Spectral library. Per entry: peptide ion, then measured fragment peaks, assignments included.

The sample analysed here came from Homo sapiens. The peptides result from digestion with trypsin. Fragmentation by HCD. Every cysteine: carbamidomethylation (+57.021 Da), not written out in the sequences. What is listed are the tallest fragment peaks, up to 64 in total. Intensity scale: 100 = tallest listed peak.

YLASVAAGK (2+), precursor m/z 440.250
110.071	6	?
120.081	5	?
129.102	20	y1-H2O
136.076	100	Y immonium
147.113	7	y1
175.119	9	?
204.134	11	y2
240.134	7	?
249.160	57	a2
258.144	7	y3-NH3
275.171	14	y3
277.154	12	b2
301.187	2	?
311.171	4	?
329.181	9	y4-NH3
346.208	14	y4
368.193	2	?
382.208	3	?
400.220	2	?
445.276	5	y5
450.283	1	?
460.277	1	?
501.788	2	?
532.308	12	y6
552.311	2	?
562.272	3	?
585.336	3	y7-H2O
603.345	50	y7
607.249	2	?
610.338	2	?
654.309	2	?
665.365	2	?
716.429	12	y8
767.396	1	?
Confidence: 0.99

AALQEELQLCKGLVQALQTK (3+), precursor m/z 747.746
115.086	30	a2
129.102	22	y1-H2O
131.118	23	?
143.081	34	b2
147.113	9	y1
157.133	15	?
211.144	13	?
242.150	51	int(LQ)
248.160	27	y2
256.165	21	b3
258.108	11	int(QE)
273.192	11	?
313.187	10	int(ALQ)
358.208	10	y3-H2O
359.192	11	y3-NH3
371.193	12	int(LQE)
376.219	20	y3
387.151	10	int(QEE)
402.217	3	int(LCK)
441.246	2	int(QALQ)
455.212	3	?
482.224	7	?
483.207	8	?
489.303	16	y4
500.234	12	int(LQEE)
513.266	5	b5
543.337	11	y10 2+
558.307	3	?
560.340	26	y5
623.352	16	y11 2+
656.690	21	?
671.375	12	y6-NH3
679.894	19	y12 2+
688.398	31	y6
734.918	9	y13-H2O 2+
735.412	17	y13-NH3 2+
741.375	6	?
743.922	19	y13 2+
787.466	30	y7
800.465	35	y14 2+
855.981	7	y15-H2O 2+
864.987	41	y15 2+
870.486	7	?
929.507	100	y16 2+
957.572	48	y9
985.025	59	y17-NH3 2+
993.537	45	y17 2+
1032.558	4	?
1050.080	23	y18 2+
1085.673	18	y10
1111.627	5	?
1170.618	5	?
1182.587	4	?
1199.603	4	?
1228.680	3	y11-NH3
1245.698	29	y11
1281.655	3	?
1298.677	3	?
1358.780	20	y12
1469.818	3	y13-NH3
1482.801	3	?
1486.839	7	y13
1599.906	3	?
1610.849	3	?
Confidence: 0.99